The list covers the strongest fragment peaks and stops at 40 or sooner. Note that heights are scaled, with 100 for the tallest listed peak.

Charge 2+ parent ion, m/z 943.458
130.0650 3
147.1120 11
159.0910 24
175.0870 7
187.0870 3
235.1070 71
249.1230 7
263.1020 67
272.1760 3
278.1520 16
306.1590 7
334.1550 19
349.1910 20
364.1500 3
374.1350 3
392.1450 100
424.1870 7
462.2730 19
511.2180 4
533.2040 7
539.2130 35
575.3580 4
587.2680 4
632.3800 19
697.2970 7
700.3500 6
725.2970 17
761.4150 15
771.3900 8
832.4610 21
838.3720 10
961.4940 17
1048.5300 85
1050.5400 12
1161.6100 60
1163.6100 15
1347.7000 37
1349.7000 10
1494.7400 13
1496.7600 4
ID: DFEFWLSEAEGLLAMK - 99%
PTMs: none
Elemental formula: C88H128N18O26S
Calculated monoisotopic mass: 1884.8968 Da
Intensity explained: 89%
Bonds covered: 14 of 15
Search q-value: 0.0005
Protein match: Spectrin alpha chain, erythrocytic 1 (Spta1, P08032)
Protein positions: 1616-1631
Taxon: Mus musculus
Precursor neutral mass: 1884.901 Da
Fragment annotation:
m/z 147.1120: y1
m/z 159.0910: imm. W
m/z 235.1070: a2
m/z 263.1020: b2
m/z 278.1520: y2
m/z 306.1590: internal FW-CO
m/z 334.1550: internal FW
m/z 349.1910: y3
m/z 364.1500: a3
m/z 374.1350: b3-H2O
m/z 392.1450: b3
m/z 424.1870: internal FEF
m/z 462.2730: y4
m/z 511.2180: a4
m/z 539.2130: b4
m/z 575.3580: y5
m/z 632.3800: y6
m/z 697.2970: a5
m/z 725.2970: b5
m/z 761.4150: y7
m/z 832.4610: y8
m/z 838.3720: b6
m/z 961.4940: y9
m/z 1048.5300: y10
m/z 1161.6100: y11
m/z 1347.7000: y12
m/z 1494.7400: y13

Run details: The analysed material came from Mus musculus. Sample conditions: material: brain. Proteins were subjected to digestion with trypsin. Run on Q Exactive.